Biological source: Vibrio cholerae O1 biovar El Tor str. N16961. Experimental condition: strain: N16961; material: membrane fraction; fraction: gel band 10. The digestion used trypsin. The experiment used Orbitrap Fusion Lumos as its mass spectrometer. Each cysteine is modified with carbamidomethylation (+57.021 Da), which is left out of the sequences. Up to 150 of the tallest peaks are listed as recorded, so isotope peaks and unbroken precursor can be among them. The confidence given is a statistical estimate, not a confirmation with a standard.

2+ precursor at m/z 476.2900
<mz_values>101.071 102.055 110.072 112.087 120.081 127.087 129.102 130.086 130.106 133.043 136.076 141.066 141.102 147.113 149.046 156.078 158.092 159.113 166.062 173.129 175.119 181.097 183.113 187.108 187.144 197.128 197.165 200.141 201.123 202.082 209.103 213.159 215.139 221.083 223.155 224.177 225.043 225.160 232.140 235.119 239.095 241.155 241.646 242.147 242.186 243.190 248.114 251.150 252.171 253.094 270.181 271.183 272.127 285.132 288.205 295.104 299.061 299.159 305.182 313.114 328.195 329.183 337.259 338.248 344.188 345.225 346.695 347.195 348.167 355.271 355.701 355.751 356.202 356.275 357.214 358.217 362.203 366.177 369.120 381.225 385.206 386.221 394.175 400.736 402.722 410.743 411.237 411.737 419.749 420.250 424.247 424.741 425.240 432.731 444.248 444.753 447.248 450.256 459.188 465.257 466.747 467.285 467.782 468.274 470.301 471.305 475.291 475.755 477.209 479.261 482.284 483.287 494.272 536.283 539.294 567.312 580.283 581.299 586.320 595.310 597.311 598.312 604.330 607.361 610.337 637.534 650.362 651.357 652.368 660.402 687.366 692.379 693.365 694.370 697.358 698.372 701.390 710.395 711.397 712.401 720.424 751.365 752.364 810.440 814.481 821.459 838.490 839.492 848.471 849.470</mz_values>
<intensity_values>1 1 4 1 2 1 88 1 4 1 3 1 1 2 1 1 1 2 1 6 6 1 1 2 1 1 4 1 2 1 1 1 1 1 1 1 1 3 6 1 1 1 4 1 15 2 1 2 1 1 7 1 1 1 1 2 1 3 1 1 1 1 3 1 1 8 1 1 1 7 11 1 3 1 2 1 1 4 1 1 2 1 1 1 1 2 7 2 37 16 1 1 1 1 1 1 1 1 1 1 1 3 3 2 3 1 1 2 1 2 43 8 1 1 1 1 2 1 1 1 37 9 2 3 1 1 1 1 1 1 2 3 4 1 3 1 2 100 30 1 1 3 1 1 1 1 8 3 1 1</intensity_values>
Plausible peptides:
#1 LKLDHLGR: 0.99
Chemical formula: C42H74N14O11
Bond coverage: 7 of 7
Source protein: Succinate dehydrogenase flavoprotein subunit (VC_2089, Q9KQB1)
Protein's organism: Vibrio cholerae
Neutral mass: 950.565 Da
Order not fixed by the main ion series: none
Peak identities: 110.072 imm(H), 112.087 imm(R-17), 158.092 y1-17, 175.119 y1, 223.155 internal-HL-28, 224.177 b2-18, 225.160 b2-17, 232.140 y2, 241.646 y4^2, 242.147 y4^2 M+1, 242.186 b2, 243.190 b2 M+1, 251.150 internal-HL, 253.094 internal-DH, 299.159 y5^2, 328.195 y3-17, 337.259 b3-18, 338.248 b3-17, 345.225 y3, 346.695 y6-18^2, 347.195 y6-18^2 M+1, 355.271 b3, 355.701 y6^2, 356.202 y6^2 M+1, 357.214 internal-KLD, 358.217 internal-KLD M+1, 366.177 internal-LDH, 410.743 y7-18^2, 411.237 y7-17^2, 411.737 y7-17^2 M+1, 419.749 y7^2, 420.250 y7^2 M+1, 465.257 y4-17, 467.285 precursor-18^2, 467.782 precursor-18^2 M+1, 470.301 b4, 471.305 b4 M+1, 479.261 internal-LDHL, 482.284 y4, 483.287 y4 M+1, 494.272 internal-KLDH, 580.283 y5-17, 597.311 y5, 598.312 y5 M+1, 607.361 b5, 692.379 y6-18, 693.365 y6-17, 694.370 y6-17 M+1, 710.395 y6, 711.397 y6 M+1, 712.401 y6 M+2, 821.459 y7-17, 838.490 y7, 839.492 y7 M+1